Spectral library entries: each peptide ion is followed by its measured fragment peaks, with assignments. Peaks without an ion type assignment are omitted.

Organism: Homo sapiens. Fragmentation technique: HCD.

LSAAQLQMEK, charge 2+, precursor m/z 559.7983
1005.505   63% y9
918.474   100% y8
847.439   56% y7
776.399   34% y6
759.376   19% y6-NH3
758.388   6% y6-H2O
648.343   46% y5
535.259   29% y4
518.234   6% y4-NH3
407.197   21% y3
343.201   6% b4
276.159   7% y2
271.142   8% AAQ internal
258.146   8% y2-H2O
254.151   40% b3-H2O
242.151   7% QL internal
201.125   34% b2
200.104   9% AQ internal
183.114   33% b2-H2O
173.129   50% a2
147.113   5% y1
143.083   4% AA internal
130.088   6% y1-NH3
129.103   7% y1-H2O
Probability: 0.99

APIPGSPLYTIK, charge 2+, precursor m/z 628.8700
1088.634   6% y10
975.552   100% y9
878.499   12% y8
821.477   5% y7
734.445   13% y6
615.313   11% PGSPLY internal
524.309   6% y4
488.280   21% y9++
452.251   2% PIPGS internal
402.237   3% y7-H2O++
361.245   6% y3
282.181   8% b3
242.114   6% PGS internal
211.145   7% PI internal
185.092   2% SP internal
183.150   15% PI-CO internal
169.098   83% b2
155.082   9% PG internal
147.113   17% y1
141.103   29% a2
136.076   53% immonium Y
130.087   15% y1-NH3
129.103   24% y1-H2O
127.087   3% PG-CO internal
Probability: 0.99